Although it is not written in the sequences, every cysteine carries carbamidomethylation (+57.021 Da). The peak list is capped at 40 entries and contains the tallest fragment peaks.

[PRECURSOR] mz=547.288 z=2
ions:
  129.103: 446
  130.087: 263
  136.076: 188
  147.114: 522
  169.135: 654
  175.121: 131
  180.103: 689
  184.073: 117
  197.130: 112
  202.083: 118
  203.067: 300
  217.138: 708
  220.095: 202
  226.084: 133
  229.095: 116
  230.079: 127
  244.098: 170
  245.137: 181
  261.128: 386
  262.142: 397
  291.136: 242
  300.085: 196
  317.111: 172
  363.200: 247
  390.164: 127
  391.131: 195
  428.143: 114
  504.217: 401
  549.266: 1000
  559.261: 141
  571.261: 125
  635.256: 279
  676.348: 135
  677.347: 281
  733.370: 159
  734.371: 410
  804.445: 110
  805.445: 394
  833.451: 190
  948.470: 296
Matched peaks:
y(1) +K 147.11
y(2) +D 262.14
b(6) 676.35
b(7) +G 733.37
y(1)-H2O 129.10
y(1)-NH3 130.09
imm. Y 136.08
Match: RIAYGDGVDK [likely, 80%]
Precursor neutral mass: 1092.561 Da

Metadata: This one is from Bombyx mori. Experimental condition: material: whole animal; time: egg, freshly laid (white); stage: egg. Proteins were cut into peptides with trypsin. For these measurements the instrument was Orbitrap Exploris 480 and fragmentation was done by HCD.